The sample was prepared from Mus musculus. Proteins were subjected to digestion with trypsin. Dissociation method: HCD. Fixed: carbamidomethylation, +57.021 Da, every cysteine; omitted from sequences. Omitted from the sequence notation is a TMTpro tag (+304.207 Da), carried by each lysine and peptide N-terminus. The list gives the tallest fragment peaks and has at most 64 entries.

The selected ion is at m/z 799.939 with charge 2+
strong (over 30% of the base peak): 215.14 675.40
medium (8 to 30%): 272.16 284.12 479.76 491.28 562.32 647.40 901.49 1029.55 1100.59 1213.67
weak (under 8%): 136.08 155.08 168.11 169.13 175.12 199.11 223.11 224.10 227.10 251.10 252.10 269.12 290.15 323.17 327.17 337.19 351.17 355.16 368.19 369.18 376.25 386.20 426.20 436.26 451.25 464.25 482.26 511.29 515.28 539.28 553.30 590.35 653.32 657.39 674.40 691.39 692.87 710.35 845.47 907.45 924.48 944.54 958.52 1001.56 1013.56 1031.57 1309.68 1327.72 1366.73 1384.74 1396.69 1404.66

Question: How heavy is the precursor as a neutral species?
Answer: 1597.863 Da, where the mass equals 2 times (m/z − 1.00728).

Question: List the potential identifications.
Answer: ADALPEGAALNGPV - 0.99

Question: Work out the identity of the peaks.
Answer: [(155.08, "internal GP"), (199.11, "internal PE-28"), (215.14, "y2"), (227.10, "internal PE"), (269.12, "internal NGP"), (272.16, "y3"), (284.12, "internal PEG"), (355.16, "internal PEGA"), (368.19, "y4-18"), (369.18, "y4-17"), (376.25, "b1"), (386.20, "y4"), (426.20, "internal PEGAA"), (482.26, "y5-17"), (491.28, "b2"), (539.28, "internal PEGAAL"), (553.30, "y6-17"), (562.32, "b3"), (647.40, "a4"), (657.39, "b4-18"), (675.40, "b4"), (901.49, "b6"), (907.45, "y10-17"), (924.48, "y10"), (958.52, "b7"), (1001.56, "a8"), (1029.55, "b8"), (1100.59, "b9"), (1213.67, "b10"), (1327.72, "b11"), (1366.73, "b12-18"), (1384.74, "b12")]

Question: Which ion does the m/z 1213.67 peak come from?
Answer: The peak at m/z 1213.67 is assigned to b10, which represents the first 10 residues (ADALPEGAAL), charge 1+.

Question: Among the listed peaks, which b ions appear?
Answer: b1, b2, b3, b4, b6, b7, b8, b9, b10, b11 and b12.

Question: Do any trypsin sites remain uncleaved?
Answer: None were missed.

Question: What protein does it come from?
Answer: Serine/threonine-protein phosphatase 6 regulatory subunit 2 (Ppp6r2, Q8R3Q2), residues 910 to 923.